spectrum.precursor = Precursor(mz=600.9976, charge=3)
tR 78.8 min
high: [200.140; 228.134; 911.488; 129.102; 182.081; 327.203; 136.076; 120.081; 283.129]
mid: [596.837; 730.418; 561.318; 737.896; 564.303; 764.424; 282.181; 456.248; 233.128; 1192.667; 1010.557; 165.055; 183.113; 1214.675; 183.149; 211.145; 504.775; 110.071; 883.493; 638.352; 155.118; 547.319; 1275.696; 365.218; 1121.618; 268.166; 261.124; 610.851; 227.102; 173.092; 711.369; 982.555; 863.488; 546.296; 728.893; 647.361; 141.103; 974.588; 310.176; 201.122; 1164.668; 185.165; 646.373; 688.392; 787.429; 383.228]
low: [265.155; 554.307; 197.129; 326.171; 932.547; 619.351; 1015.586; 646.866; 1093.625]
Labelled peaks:
  182.081 y1
  283.129 y2
  564.303 y5
  711.369 y6
  1214.675 y10
  737.896 y12++
  787.429 y13++
  228.134 b2
  327.203 b3
  619.351 b10++
  546.296 y5-H2O
  728.893 y12-H2O++
  310.176 b3-NH3
  200.140 a2
  173.092 int. AT
  183.149 int. PL-CO
  197.129 int. VP
  211.145 int. PL
  233.128 int. PY-CO
  261.124 int. PY
  282.181 int. PLA
  383.228 int. PLAT
  764.424 int. PYPRIH
  110.071 immonium H
  120.081 immonium F
  136.076 immonium Y
What it could be:
1. NLVPYPRIHFPLATY [0.99]
Molecular formula: C88H129N21O20
Bonds covered: 7 of 14
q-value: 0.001
Observed mass: 1799.971 Da
Order not shown by the fragments: N1-L2, P4-Y5, P6-H9, P11-A13

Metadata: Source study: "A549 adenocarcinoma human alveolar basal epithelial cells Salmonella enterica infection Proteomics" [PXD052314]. The study's record names Escherichia coli and Homo sapiens. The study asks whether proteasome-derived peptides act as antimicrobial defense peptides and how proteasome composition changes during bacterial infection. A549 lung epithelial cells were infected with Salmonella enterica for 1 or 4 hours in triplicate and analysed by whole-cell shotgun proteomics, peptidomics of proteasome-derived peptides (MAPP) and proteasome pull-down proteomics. The sample: strain: A549; material: cells. The workflow contained no protease digestion step. Tandem mass spectra were obtained on Orbitrap Exploris 480 by means of HCD fragmentation.